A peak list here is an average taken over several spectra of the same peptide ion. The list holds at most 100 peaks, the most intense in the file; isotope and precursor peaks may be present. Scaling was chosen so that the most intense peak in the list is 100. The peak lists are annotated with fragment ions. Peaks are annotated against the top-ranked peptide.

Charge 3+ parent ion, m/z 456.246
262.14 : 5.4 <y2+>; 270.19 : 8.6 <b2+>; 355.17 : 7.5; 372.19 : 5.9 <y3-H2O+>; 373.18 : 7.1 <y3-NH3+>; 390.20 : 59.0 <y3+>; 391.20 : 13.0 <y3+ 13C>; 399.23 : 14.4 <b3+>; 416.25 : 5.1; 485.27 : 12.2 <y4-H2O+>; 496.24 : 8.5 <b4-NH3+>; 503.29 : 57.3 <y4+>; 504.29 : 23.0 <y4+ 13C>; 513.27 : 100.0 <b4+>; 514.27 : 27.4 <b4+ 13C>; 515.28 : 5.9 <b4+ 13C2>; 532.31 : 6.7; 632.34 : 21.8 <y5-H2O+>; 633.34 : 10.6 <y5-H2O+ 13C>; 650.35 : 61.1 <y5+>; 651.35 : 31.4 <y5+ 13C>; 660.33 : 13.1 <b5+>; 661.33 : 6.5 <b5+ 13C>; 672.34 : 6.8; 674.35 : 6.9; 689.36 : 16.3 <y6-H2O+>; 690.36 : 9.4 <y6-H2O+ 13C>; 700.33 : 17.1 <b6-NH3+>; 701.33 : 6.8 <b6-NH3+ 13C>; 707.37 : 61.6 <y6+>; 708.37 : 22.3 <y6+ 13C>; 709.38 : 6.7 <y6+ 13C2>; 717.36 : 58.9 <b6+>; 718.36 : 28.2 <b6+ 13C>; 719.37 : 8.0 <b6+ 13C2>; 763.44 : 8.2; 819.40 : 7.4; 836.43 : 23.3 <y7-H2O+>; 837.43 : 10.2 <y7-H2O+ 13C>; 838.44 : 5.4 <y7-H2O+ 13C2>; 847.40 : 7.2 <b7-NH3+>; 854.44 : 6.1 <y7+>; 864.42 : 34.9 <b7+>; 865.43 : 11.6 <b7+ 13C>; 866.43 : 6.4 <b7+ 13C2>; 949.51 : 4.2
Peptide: RLENFGFIQSR [99%]
Molecular formula: C61H95N19O17; Theoretical neutral mass: 1365.7153 Da; Share of listed intensity explained: 94%; Protein: Ferredoxin-dependent glutamate synthase, chloroplastic (GLSF, P23225); Protein positions: 882-892; Protein's organism: Zea mays; Order taken from the database: R1-L2, S10-R11

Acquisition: Sample organism: Zea mays. Fragmentation by CID.